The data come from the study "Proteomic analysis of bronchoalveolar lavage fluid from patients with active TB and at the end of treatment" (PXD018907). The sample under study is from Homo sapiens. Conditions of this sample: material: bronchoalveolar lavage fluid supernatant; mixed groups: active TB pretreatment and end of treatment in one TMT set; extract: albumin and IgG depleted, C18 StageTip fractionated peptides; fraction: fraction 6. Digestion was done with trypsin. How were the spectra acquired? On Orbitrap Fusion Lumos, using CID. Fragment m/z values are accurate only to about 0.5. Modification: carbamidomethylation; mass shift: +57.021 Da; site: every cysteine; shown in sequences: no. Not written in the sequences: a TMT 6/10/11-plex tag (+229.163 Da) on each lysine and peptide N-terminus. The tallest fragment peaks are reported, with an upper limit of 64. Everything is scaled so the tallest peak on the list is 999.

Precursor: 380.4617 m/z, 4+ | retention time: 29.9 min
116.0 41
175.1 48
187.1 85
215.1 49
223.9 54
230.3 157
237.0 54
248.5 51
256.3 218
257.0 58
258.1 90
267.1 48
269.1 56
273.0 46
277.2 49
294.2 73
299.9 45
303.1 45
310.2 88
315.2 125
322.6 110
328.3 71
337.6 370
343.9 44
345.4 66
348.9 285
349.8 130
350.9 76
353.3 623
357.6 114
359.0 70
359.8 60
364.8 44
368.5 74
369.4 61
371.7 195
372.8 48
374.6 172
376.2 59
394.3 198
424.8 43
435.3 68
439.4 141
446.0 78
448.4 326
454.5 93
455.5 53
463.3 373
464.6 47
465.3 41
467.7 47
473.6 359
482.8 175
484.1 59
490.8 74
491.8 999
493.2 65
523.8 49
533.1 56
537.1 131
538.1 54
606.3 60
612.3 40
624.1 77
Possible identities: {"FCSEHRPK": 0.99}
PTMs: only the fixed ones | Elemental formula: C61[13C]8H109N17[15N]2O17S | Precursor error: -0.1 ppm | Share of listed intensity explained: 27% | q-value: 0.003 | Taxon: Homo sapiens | Peptide ends: one end was not made by the enzyme | Residues the ladder does not order: F1-C2, R6-K8
What each peak is:
116.0 41 unassigned
175.1 48 unassigned
187.1 85 unassigned
215.1 49 unassigned
223.9 54 unassigned
230.3 157 unassigned
237.0 54 unassigned
248.5 51 unassigned
256.3 218 y4³⁺
257.0 58 unassigned
258.1 90 unassigned
267.1 48 unassigned
269.1 56 unassigned
273.0 46 unassigned
277.2 49 unassigned
294.2 73 unassigned
299.9 45 unassigned
303.1 45 unassigned
310.2 88 unassigned
315.2 125 y3²⁺
322.6 110 unassigned
328.3 71 unassigned
337.6 370 unassigned
343.9 44 unassigned
345.4 66 unassigned
348.9 285 unassigned
349.8 130 unassigned
350.9 76 unassigned
353.3 623 unassigned
357.6 114 unassigned
359.0 70 unassigned
359.8 60 unassigned
364.8 44 unassigned
368.5 74 unassigned
369.4 61 unassigned
371.7 195 unassigned
372.8 48 unassigned
374.6 172 unassigned
376.2 59 unassigned
394.3 198 unassigned
424.8 43 unassigned
435.3 68 unassigned
439.4 141 unassigned
446.0 78 unassigned
448.4 326 y5²⁺
454.5 93 unassigned
455.5 53 unassigned
463.3 373 unassigned
464.6 47 unassigned
465.3 41 unassigned
467.7 47 unassigned
473.6 359 unassigned
482.8 175 y6-H2O²⁺
484.1 59 unassigned
490.8 74 unassigned
491.8 999 y6²⁺
493.2 65 unassigned
523.8 49 unassigned
533.1 56 unassigned
537.1 131 b2
538.1 54 b2 iso1
606.3 60 unassigned
612.3 40 unassigned
624.1 77 b3